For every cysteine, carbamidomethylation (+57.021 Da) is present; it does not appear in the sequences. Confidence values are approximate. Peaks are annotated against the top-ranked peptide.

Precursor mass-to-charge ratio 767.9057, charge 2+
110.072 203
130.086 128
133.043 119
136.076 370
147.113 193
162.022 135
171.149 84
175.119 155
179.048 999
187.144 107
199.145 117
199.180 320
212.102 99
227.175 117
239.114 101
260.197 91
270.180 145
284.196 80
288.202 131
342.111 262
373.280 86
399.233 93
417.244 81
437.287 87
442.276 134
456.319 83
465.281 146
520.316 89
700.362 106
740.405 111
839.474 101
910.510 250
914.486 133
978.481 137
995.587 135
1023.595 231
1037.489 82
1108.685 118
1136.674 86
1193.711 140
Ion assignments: [(179.048, "y1"), (342.111, "y2"), (740.405, "b6"), (839.474, "b7"), (910.510, "b8"), (1023.595, "b9"), (1136.674, "b10"), (1193.711, "b11"), (1108.685, "a10"), (270.180, "int VVA"), (284.196, "int VAL"), (133.043, "Imm-C(cam)"), (136.076, "Imm-Y")]
Leading candidate: LRQENVVALLGYC
Match confidence: confident
Could also be: none found
Bond coverage: 7 of 12
Observed mass: 1533.797 Da
Stretches of unproven order: L1-V6

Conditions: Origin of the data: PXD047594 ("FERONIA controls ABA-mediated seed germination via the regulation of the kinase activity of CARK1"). Taxonomy: Arabidopsis thaliana. Recorded for this sample: material: immunoprecipitated protein; extract: immunoprecipitation, tryptic digest. Peptides were produced with trypsin as the protease. Run on Q Exactive HF, fragmented with HCD.